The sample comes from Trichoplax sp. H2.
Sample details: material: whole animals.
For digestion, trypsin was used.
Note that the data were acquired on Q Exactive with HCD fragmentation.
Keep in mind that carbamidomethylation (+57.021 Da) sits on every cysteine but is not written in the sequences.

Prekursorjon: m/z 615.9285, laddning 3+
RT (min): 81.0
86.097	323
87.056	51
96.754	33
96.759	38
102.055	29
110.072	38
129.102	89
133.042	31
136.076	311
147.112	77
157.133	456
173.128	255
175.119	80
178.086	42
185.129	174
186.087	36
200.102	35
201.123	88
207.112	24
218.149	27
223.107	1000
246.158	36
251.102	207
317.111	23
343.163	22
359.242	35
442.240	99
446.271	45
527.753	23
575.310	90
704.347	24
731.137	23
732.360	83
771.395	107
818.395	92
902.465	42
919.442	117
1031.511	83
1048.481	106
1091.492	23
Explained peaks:
- y1+, 147.112
- y2+, 218.149
- y4+, 442.240
- y7+, 771.395
- b2+, 251.102
- y1-H2O+, 129.102
- y2-NH3+, 201.123
- a2+, 223.107
- int(AN), 186.087
- int(NSD), 317.111
- L/I immonium, 86.097
- N immonium, 87.056
- E immonium, 102.055
- H immonium, 110.072
- C(cam) immonium, 133.042
- Y immonium, 136.076
Ranking:
  SYANSDNCYSELSHAK [90%]
Modifications: only the fixed ones
Calculated monoisotopic mass: 1844.7635 Da
Intensity explained: 56%
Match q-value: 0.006
From protein: TIR domain-containing protein (TRIADDRAFT_62327, B3SDH1)
Residues: 193-208
Probably co-isolated: AIETNEESLAR, charge 2, m/z 616.81; its peaks: y1+ 175.119, b2+ 185.129, y4+ 446.271, y5+ 575.310, y7+ 818.395, y8+ 919.442, y9+ 1048.481